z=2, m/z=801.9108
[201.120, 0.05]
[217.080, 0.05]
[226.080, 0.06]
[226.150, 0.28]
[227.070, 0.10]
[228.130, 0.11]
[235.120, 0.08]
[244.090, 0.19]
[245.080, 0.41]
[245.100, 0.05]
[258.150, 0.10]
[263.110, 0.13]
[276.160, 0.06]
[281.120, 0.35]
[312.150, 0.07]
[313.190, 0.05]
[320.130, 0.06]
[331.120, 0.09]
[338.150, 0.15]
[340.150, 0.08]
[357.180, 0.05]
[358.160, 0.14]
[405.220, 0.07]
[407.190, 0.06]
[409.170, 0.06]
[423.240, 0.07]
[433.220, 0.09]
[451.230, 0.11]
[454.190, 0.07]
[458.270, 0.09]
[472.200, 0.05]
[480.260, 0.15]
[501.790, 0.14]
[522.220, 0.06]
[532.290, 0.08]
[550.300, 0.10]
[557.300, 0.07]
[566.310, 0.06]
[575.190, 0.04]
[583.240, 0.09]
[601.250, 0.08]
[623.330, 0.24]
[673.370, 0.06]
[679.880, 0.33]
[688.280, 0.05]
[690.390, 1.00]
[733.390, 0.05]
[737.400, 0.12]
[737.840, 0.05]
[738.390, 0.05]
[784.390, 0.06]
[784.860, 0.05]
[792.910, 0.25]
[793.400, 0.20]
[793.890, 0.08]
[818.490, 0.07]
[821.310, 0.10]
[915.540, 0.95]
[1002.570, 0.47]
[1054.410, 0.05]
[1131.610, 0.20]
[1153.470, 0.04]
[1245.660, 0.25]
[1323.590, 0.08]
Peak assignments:
423.240 → y3 +FTR
480.260 → y4 +G
690.390 → y6 +PL
818.490 → y7 +K
915.540 → y8 +P
458.270 → y8^2
1002.570 → y9 +S
501.790 → y9^2
1131.610 → y10 +E
566.310 → y10^2
1245.660 → y11 +N
623.330 → y11^2
679.880 → y12^2 +I
737.400 → y13^2 +D
245.080 → b2 +ED
358.160 → b3 +I
472.200 → b4 +N
601.250 → b5 +E
688.280 → b6 +S
405.220 → y3-H2O
673.370 → y6-NH3
557.300 → y10-H2O^2
227.070 → b2-H2O
340.150 → b3-H2O
454.190 → b4-H2O
583.240 → b5-H2O
217.080 → a2
792.910 → precursor-H2O^2
793.400 → precursor-NH3^2
Rank 1: EDINESPKPLGFTR
Posterior probability: 99%
Mods: none
Elemental formula: C70H111N19O24
Theoretical neutral mass: 1601.8049 Da
Backbone bonds with an ion: 10 of 13
Observed mass: 1601.807 Da
Cleavage: one end was not made by the enzyme
Stretches of unproven order: P9-L10, F12-R14

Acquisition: The sample analysed here came from Rattus norvegicus. Proteins were proteolysed with trypsin. Which instrument? Q Exactive HF-X.